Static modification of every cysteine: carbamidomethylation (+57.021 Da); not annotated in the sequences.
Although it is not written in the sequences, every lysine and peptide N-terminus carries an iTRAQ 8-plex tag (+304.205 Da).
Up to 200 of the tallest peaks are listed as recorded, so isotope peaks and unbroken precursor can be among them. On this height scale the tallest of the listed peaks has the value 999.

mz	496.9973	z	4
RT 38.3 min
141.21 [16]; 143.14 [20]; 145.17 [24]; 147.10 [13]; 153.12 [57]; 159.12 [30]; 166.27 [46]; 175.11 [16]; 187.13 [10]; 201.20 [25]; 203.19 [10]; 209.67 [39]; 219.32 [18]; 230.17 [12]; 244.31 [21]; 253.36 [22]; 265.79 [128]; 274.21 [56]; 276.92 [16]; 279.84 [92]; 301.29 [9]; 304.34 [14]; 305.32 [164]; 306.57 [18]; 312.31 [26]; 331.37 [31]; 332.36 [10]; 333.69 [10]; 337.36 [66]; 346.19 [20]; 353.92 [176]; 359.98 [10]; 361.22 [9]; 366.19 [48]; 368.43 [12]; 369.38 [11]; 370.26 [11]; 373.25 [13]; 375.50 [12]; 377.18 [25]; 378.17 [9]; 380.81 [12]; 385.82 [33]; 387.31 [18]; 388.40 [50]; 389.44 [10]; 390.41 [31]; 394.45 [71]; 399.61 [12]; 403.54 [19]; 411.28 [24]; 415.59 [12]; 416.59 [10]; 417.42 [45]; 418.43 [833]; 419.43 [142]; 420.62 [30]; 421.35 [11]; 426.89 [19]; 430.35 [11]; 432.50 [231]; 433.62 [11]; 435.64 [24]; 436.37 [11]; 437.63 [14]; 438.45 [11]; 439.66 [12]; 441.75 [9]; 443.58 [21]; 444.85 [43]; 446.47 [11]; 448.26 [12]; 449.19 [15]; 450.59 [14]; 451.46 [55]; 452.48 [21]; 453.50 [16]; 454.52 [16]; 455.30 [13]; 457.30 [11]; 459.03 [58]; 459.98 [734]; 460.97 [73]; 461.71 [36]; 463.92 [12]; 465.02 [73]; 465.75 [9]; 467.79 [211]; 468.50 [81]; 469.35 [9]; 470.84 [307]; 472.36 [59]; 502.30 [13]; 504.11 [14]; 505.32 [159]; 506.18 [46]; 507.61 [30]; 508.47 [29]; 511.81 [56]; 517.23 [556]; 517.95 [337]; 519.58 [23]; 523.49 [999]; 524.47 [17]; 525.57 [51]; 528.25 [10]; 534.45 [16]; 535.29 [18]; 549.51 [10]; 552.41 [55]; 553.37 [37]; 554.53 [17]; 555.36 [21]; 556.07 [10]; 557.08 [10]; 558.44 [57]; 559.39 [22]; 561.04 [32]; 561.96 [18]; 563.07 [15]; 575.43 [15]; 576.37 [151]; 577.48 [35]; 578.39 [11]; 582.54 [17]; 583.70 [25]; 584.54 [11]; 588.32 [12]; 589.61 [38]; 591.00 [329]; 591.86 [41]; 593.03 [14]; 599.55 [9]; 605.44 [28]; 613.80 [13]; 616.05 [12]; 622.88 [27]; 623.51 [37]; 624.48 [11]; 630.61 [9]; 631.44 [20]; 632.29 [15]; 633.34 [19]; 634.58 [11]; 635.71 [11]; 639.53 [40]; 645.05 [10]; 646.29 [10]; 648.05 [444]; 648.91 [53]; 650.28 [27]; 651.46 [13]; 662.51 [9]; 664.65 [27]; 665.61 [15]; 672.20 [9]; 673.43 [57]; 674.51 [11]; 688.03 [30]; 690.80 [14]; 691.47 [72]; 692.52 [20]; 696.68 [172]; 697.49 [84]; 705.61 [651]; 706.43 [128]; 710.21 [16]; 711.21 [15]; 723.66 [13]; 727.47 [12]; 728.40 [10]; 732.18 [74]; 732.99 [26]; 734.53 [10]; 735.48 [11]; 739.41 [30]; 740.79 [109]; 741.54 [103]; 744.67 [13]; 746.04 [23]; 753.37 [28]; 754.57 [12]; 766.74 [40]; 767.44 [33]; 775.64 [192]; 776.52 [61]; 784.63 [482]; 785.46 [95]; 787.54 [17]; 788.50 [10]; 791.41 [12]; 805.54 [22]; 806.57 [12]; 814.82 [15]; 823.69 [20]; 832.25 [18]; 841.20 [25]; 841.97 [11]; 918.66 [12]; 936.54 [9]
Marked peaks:
m/z 706.43: y5
m/z 353.92: y5^2
m/z 459.98: y7^2 +PD
m/z 517.23: y8^2 +D
m/z 591.00: y9^2 +M(ox)
m/z 648.05: y10^2 +N
m/z 432.50: y10^3
m/z 705.61: y11^2 +D
m/z 470.84: y11^3
m/z 740.79: y12^2 +A
m/z 784.63: y13^2 +S
m/z 523.49: y13^3
m/z 418.43: b1 +L
m/z 505.32: b2 +S
m/z 576.37: b3 +A
m/z 691.47: b4 +D
m/z 805.54: b5 +N
m/z 673.43: b4-H2O
m/z 419.43: b1 isotope
m/z 506.18: b2 isotope
m/z 577.48: b3 isotope
m/z 674.51: b4-H2O isotope
m/z 692.52: b4 isotope
m/z 806.57: b5 isotope
First choice: LSADNM(ox)DPDFVERR
Estimated probability: 99%
Formula: C76[13C]7H133N24[15N]O29S | Mass error: -1.3 ppm | Matched intensity: 55% | Bond coverage: 8 of 13 | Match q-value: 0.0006 | Observed mass: 1983.960 Da

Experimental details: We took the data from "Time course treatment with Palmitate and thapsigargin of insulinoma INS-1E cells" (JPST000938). Sampled organism(s): Rattus rattus. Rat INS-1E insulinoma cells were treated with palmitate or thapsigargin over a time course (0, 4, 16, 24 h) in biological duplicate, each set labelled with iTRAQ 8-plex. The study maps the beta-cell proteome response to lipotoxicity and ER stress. Conditions of this sample: material: INS-1E insulinoma cells; strain: INS-1E. The protein sample was treated with trypsin for digestion. Instrument = LTQ Orbitrap Velos; fragmentation = CID. Fragment masses are of low resolution, good to about 0.5 m/z.